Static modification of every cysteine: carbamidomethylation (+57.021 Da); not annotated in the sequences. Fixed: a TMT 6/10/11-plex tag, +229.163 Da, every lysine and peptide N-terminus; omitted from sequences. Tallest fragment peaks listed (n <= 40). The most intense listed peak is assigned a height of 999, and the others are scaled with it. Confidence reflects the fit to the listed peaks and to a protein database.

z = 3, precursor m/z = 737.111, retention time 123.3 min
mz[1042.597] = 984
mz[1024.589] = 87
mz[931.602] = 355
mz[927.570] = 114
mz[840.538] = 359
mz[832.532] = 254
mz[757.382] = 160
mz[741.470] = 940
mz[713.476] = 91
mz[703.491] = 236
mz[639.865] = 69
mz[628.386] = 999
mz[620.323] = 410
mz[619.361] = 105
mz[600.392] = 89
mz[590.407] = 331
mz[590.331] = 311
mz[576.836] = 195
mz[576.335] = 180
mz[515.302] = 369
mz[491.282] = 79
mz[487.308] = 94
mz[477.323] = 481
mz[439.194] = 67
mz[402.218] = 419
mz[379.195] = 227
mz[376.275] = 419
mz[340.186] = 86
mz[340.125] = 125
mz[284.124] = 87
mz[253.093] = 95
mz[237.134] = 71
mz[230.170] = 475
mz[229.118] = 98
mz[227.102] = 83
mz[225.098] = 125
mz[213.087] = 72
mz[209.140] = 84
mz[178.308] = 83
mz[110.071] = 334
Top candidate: GDILLVSDHVVELLTK (99%)
Mods: only the fixed ones
Chemical formula: C95[13C]8H175N21[15N]2O29
Calculated mass: 2208.3135 Da
Intensity explained: 83%
Organism: Mus musculus
Assignments: y1 376.275, y2 477.323, y3 590.407, y4 703.491, y5 832.532, y6 931.602, b2 402.218, b3 515.302, b4 628.386, b5 741.470, b6 840.538, b7 927.570, b8 1042.597, b9²⁺ 590.331, b10²⁺ 639.865, b8-H2O 1024.589, a3 487.308, a4 600.392, a5 713.476, internal HV-CO 209.140, internal DH-CO 225.098, internal DI 229.118, internal HV 237.134, internal DH 253.093, internal SDH 340.125, internal VSDH 439.194, Imm-H 110.071, intact tag 230.170

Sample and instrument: Taxonomy: Mus musculus. Sample details: material: jejunal tissue. Digestion was done with trypsin. The instrument was Orbitrap Fusion Lumos, and the fragmentation method was HCD.